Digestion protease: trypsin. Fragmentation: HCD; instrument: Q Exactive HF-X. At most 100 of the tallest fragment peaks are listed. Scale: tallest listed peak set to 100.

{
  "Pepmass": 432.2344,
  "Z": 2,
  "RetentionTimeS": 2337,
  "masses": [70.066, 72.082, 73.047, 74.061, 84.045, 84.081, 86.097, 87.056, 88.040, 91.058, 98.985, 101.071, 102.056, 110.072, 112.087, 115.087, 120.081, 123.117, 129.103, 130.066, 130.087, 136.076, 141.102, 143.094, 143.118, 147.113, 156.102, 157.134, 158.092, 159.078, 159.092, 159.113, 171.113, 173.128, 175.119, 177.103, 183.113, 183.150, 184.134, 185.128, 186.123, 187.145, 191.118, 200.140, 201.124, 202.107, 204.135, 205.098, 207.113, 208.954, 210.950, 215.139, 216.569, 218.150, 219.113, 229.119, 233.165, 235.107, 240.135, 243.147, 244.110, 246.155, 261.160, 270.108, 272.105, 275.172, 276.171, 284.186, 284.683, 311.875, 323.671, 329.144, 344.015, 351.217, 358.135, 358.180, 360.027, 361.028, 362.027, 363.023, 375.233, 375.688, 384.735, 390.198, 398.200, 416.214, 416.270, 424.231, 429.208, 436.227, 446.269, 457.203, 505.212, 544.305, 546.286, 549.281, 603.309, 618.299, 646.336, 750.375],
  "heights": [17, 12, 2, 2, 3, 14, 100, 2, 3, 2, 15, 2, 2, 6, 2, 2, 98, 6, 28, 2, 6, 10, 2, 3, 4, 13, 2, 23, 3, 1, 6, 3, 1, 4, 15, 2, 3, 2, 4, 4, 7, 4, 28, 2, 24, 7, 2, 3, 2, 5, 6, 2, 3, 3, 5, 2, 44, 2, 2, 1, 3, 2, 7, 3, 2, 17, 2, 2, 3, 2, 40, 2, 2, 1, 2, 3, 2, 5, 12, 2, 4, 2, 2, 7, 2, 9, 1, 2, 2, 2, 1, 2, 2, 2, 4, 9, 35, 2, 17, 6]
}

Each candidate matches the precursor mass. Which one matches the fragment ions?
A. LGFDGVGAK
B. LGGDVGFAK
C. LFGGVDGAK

Answer: C

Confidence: very strong, 99%
Assignments: {"imm. L/I": 86.097, "imm. F": 120.081, "a2": 233.165, "y7": 603.309, "y1-H2O": 129.103, "y2-NH3": 201.124, "y3": 275.172, "imm. K-NH3": 84.081, "y1": 147.113, "imm. V": 72.082, "y4": 390.198, "b2": 261.160, "y8": 750.375, "y1-NH3": 130.087, "y6": 546.286, "int. FG": 205.098, "y2": 218.150, "imm. D": 88.040, "int. GGVD": 329.144, "y8^2": 375.688, "int. FG-CO": 177.103, "y2-H2O": 200.140, "b2-H2O": 243.147}